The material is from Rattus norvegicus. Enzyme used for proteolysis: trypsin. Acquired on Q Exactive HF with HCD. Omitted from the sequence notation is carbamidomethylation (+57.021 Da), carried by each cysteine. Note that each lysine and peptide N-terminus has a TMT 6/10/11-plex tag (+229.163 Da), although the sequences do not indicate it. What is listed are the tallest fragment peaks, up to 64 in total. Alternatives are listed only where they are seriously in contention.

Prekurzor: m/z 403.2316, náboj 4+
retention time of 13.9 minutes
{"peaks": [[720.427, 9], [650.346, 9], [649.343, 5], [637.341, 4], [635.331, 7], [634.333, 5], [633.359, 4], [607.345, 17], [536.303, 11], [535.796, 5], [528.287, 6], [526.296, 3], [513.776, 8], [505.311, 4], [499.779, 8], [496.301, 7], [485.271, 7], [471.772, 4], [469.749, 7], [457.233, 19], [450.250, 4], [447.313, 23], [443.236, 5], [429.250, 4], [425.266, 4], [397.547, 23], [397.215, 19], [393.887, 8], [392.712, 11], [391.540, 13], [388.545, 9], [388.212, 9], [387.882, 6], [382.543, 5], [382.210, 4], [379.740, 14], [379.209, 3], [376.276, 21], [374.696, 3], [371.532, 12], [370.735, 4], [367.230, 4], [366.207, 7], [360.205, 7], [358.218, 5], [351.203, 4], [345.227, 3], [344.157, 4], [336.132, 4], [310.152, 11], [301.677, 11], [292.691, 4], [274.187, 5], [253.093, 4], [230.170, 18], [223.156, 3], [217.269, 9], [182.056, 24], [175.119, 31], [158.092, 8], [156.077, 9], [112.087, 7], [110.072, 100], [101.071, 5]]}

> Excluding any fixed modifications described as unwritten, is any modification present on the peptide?
No modification to report.

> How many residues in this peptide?
Residue count: 10.

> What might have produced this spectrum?
EGRPDEIHAK - 98%

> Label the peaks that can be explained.
110.072: imm(H), 112.087: imm(R-NH3), 230.170: whole tag, 292.691: y3^2, 376.276: y1, 392.712: b5^2, 447.313: y2, 457.233: b6^2, 513.776: b7^2

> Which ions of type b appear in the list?
b5, b6 and b7.

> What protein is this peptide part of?
MICOS complex subunit (Apool, A6IV95), residues 201 to 210; it is shared, with other genes numbering 1.

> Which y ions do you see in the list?
y1, y2 and y3.